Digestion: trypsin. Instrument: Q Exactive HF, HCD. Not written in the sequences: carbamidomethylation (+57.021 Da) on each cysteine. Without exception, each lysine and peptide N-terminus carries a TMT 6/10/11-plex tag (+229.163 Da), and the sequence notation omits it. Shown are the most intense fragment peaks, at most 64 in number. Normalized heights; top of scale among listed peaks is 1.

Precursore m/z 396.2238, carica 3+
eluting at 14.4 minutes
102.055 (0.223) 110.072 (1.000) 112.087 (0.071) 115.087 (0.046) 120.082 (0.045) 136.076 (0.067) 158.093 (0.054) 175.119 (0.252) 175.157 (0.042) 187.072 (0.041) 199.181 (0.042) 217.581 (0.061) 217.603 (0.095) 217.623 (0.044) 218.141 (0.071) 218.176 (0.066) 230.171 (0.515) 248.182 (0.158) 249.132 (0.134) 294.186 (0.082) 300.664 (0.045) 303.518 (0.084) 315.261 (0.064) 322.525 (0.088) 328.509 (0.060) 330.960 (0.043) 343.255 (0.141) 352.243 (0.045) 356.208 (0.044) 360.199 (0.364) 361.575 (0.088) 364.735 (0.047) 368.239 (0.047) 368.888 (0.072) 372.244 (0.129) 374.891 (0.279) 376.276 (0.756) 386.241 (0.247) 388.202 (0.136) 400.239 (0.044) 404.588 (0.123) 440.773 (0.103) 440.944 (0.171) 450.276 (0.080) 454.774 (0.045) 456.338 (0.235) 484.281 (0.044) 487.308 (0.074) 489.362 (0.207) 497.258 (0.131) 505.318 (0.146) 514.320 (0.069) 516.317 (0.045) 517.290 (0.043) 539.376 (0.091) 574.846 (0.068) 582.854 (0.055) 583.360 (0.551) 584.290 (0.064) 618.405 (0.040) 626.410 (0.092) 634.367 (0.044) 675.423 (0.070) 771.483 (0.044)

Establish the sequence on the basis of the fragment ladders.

Precursor at m/z 396.2238 and 3+, hence neutral mass 1185.650 Da.

We read the y series from the C-terminus, starting from water plus a proton (19.018):
y1 175.119: +156.101 = R
y3 360.199: +185.080 = possibly A + N, or G + Q
y4 497.258: +137.059 = H
y5 584.290: +87.032 = S
Remaining mass between the last y ion and MH+: 602.37 = an unassigned stretch

From the N-terminus, the b series, with one proton (1.007) as its origin:
b1 343.255: +342.248 = L/I with the terminal +229.16
b2 456.338: +113.083 = L/I

Across the two ladders, b 456.338 to the complement of y 584.290: 147.04 = M(+15.99)

These singly charged ions give only part of the sequence: LLM[Oxidation]SH[185.080]R. L stands for leucine or isoleucine, which have the same mass.

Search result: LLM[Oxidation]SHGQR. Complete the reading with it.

185.080 Da is GQ, whose residues add up to 185.080.
Calculated mass 1185.649 Da; observed 1185.650 Da.

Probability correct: 99%
Peak identities:
  175.12 y_1
  360.20 y_3
  497.26 y_4
  249.13 y_4++
  584.29 y_5
  343.26 b_1
  456.34 b_2
  158.09 y_1-NH3
  539.38 b_3-CH4SO
  626.41 b_4-CH4SO
  315.26 a_1
  374.89 precursor-CH4SO+++
  110.07 imm. H
  112.09 imm. R-NH3
  230.17 intact tag